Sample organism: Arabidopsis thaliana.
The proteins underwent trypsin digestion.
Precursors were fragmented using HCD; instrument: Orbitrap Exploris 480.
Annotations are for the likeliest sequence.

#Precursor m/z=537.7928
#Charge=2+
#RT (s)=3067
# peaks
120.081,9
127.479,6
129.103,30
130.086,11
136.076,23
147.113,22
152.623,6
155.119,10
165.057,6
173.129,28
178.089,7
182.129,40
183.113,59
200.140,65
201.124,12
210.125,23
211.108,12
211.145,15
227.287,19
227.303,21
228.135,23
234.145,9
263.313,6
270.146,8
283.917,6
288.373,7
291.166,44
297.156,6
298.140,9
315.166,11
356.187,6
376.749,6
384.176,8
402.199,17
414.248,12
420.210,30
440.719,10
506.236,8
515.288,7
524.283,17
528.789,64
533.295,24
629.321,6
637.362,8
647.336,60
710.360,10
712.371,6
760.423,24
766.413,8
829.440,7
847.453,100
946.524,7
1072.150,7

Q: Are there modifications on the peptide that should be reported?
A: No modification to report.

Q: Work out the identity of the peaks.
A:
y8: 847.453
a2: 200.140
prec-H2O 2+: 528.789
y6: 647.336
int(SL-H2O): 183.113
y3: 291.166
y1-H2O: 129.103
y4: 420.210
int(SL-CO): 173.129
y5: 533.295
y7: 760.423
b2-H2O: 210.125
b2: 228.135
y1: 147.113
b5-H2O: 524.283
y4-H2O: 402.199
int(SL): 201.124
b2-NH3: 211.108
y1-NH3: 130.086
b3: 315.166
b3-NH3: 298.140
y2: 234.145
b7-H2O: 766.413
b6-H2O: 637.362
y5-H2O: 515.288
y9: 946.524
y8-H2O: 829.440
y6-H2O: 629.321
b3-H2O: 297.156

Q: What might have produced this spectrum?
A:
#1 QVSLNIEGSK 0.99

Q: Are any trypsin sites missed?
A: There are none.

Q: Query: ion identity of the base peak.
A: Peak m/z 847.453 -> y8: the last 8 residues (SLNIEGSK), charge 1+.

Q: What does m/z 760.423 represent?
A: It is y7 at m/z 760.423: the last 7 residues (LNIEGSK), charge 1+.

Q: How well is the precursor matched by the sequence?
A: m/z (calc) = 537.7931; error = -0.6 ppm.